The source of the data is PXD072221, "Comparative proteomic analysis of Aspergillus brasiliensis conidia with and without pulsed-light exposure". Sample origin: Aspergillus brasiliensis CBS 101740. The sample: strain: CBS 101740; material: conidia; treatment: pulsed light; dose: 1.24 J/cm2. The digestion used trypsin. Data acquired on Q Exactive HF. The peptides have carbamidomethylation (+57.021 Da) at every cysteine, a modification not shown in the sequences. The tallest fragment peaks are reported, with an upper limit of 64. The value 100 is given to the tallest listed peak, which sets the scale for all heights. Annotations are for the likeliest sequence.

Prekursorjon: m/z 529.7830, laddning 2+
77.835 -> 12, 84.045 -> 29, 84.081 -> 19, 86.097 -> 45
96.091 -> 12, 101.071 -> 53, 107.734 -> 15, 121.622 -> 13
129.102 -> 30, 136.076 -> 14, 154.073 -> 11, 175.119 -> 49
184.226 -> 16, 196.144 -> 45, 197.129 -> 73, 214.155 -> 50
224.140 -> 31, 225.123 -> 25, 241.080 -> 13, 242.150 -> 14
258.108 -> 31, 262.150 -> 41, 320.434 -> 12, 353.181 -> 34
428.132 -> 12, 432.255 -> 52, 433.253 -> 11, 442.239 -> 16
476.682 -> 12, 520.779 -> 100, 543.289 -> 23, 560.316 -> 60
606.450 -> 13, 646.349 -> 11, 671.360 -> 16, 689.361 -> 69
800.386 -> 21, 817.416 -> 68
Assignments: 175.119 is y1, 262.150 is y2, 432.255 is y4, 560.316 is y5, 689.361 is y6, 817.416 is y7, 242.150 is b2, 543.289 is y5-NH3, 800.386 is y7-NH3, 224.140 is b2-H2O, 225.123 is b2-NH3, 353.181 is b3-NH3, 101.071 is a1, 214.155 is a2, 520.779 is precursor-H2O++, 258.108 is int QE, 84.045 is Imm-E-H2O, 86.097 is Imm-L/I
Candidate: QLQEQGISR
Reliability: near certain
Modified residues: none | Precursor mass error: -0.2 ppm | Neutral mass: 1057.551 Da | Order not shown by the fragments: Q1-L2, G6-I7